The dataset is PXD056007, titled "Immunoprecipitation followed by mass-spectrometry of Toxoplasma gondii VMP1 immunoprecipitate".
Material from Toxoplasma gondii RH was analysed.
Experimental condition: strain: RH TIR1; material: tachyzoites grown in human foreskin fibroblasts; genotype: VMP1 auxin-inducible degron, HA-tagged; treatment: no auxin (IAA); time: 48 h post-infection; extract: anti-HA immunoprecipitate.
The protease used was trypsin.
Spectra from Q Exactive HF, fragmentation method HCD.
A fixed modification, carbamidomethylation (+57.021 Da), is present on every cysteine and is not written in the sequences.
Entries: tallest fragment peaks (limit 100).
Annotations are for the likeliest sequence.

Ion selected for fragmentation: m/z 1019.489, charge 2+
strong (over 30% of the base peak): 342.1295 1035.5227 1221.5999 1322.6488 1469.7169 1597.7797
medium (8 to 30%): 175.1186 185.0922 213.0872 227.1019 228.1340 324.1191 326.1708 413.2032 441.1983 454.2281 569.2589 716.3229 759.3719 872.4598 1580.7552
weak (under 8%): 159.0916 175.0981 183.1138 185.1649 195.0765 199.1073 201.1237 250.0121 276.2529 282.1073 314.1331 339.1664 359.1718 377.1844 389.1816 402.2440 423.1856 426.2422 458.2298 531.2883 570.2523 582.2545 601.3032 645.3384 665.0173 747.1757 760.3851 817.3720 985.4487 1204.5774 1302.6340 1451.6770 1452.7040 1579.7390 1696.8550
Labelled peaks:
y1 +R	175.1186
y3 +QV	402.2440
y4 +E	531.2883
y6 +NN	759.3719
y7 +I	872.4598
y8 +Y	1035.5227
y9 +W	1221.5999
y10 +T	1322.6488
y11 +F	1469.7169
y12 +Q	1597.7797
y13 +V	1696.8550
b2 +DP	213.0872
b3 +E	342.1295
b4 +V	441.1983
b5 +Q	569.2589
b6 +F	716.3229
b7 +T	817.3720
y9-17	1204.5774
y11-17	1452.7040
y12-17	1580.7552
b2-18	195.0765
b3-18	324.1191
b4-18	423.1856
b8-18	985.4487
a2	185.0922
a3	314.1331
a4	413.2032
PE-28 internal	199.1073
PE internal	227.1019
VQ internal	228.1340
PEV internal	326.1708
QFT-18 internal	359.1718
QFT internal	377.1844
PEVQ internal	454.2281
immonium W	159.0916
Top hit: DPEVQFTWYINNEQVR
How sure: very high
Also possible: none
Mods: none
Formula: C92H132N24O29
Calculated monoisotopic mass: 2036.9592 Da
Bond coverage: 12 of 15
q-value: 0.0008
Observed mass: 2036.963 Da
Cleavage: one end was not made by the enzyme
Order not shown by the fragments: D1-P2, Q14-V15